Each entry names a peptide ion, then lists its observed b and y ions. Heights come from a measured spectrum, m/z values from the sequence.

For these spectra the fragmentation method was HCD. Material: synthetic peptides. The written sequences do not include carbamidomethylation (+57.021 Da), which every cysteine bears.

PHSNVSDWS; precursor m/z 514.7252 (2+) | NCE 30
106.050	28	y1
235.119	24	b2
268.135	1	b5 2+
292.129	22	y2
322.151	3	b3
436.194	9	b4
462.204	6	b8 2+
494.188	2	y4
535.262	30	b5
622.294	11	b6
737.321	100	b7
794.332	3	y7
923.401	9	b8

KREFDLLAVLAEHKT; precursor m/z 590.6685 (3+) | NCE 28
120.066	11	y1
248.160	16	y2
285.203	2	b2
293.153	4	y5 2+
338.674	10	b5 2+
349.695	25	y6 2+
385.219	28	y3
395.216	45	b6 2+
399.229	26	y7 2+
434.748	24	y8 2+
451.758	70	b7 2+
487.277	100	b8 2+
491.290	7	y9 2+
514.262	19	y4
536.811	79	b9 2+
547.832	5	y10 2+
561.314	4	b4
585.299	91	y5
593.353	29	b10 2+
628.872	8	b11 2+
676.341	23	b5
693.393	6	b12 2+
698.383	95	y6
761.922	7	b13 2+
789.425	41	b6
797.452	47	y7
825.970	9	b14 2+
868.489	56	y8
902.509	22	b7
973.547	33	b8
981.573	4	y9
1072.615	15	b9
1385.779	2	b12

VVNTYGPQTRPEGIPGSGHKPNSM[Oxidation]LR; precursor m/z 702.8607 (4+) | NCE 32
175.119	9	y1
199.144	55	b2
313.187	15	b3
414.235	9	b4
431.234	9	y7 2+
432.887	4	y12 3+
499.764	8	y8 2+
528.274	2	y9 2+
571.790	4	y10 2+
577.298	2	b5
600.301	4	y11 2+
636.313	4	y5
648.828	64	y12 2+
650.671	4	y18 3+
700.352	4	b13 2+
705.370	2	y13 2+
725.708	30	y20 3+
733.366	94	y6
733.880	6	y14 2+
744.715	100	y21 3+
799.069	74	y22 3+
805.420	6	b15 2+
832.752	42	y23 3+
846.928	6	y16 2+
859.431	8	b8
861.461	17	y7
870.766	98	y24 3+
903.789	6	y25 3+
975.502	2	y18 2+
1088.058	6	y20 2+
1116.580	13	b10
1198.100	4	y22 2+
1199.595	4	y11
1296.648	8	y12

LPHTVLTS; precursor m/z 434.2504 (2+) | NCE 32
106.050	100	y1
207.098	85	y2
211.144	11	b2
274.663	3	b5 2+
348.203	19	b3
449.251	27	b4
548.319	94	b5
661.403	44	b6
754.409	3	y7
762.451	5	b7